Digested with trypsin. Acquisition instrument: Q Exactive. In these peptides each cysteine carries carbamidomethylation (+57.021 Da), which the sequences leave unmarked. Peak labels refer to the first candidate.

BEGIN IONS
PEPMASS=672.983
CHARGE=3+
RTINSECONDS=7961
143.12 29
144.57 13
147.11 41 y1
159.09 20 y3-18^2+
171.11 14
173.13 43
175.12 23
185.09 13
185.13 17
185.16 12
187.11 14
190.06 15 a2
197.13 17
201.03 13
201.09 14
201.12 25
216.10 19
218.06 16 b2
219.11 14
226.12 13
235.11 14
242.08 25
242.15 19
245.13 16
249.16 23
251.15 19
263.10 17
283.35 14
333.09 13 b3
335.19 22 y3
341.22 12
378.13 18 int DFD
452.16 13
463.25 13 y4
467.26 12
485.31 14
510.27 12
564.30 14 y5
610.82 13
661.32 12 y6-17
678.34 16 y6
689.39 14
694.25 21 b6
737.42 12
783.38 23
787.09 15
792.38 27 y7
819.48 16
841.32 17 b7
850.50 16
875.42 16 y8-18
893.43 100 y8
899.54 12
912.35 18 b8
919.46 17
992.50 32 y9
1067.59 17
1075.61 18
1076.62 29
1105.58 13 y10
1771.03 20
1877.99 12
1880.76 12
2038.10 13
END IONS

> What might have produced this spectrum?
GCDFDVFALVTNNTQSTK, almost certain